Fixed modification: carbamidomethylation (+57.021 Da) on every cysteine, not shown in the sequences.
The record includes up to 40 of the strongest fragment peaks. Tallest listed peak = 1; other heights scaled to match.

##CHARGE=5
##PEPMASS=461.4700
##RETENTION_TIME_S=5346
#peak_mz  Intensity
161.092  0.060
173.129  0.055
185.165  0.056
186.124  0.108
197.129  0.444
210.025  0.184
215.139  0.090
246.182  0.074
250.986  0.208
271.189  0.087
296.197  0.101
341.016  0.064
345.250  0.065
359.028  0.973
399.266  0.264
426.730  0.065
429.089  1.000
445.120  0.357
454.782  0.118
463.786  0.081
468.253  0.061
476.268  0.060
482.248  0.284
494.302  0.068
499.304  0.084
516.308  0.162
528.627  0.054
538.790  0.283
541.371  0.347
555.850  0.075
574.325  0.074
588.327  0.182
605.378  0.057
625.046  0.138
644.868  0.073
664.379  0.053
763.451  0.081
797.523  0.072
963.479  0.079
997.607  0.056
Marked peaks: y2 = 246.182, y3 = 345.250, y3(2+) = 173.129, y5 = 541.371, y5(2+) = 271.189, y8 = 797.523, y8(2+) = 399.266, y9(2+) = 463.786, y10 = 997.607, y10(2+) = 499.304, y11(2+) = 555.850, y12(2+) = 605.378, y18(3+) = 625.046, b17(3+) = 588.327, y9-H2O(2+) = 454.782, b9-H2O = 963.479, b9-H2O(2+) = 482.248, b10-H2O(2+) = 538.790, b12-H2O(2+) = 644.868, a2 = 215.139, PVV internal = 296.197
Peptide: EISTGDKIHLVIAEAGKPVVVK (prob. 0.90)
Mods: none | Mass error: -5.4 ppm | Matched intensity: 39% | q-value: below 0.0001 | Observed mass: 2302.314 Da | Order taken from the database: E1-T4, G5-L10, A15-K17, P18-V19, V21-K22

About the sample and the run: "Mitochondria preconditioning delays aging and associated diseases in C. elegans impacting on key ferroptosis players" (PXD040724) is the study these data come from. Source species: Caenorhabditis elegans. Proteins were cut into peptides with trypsin. The instrument used was Q Exactive.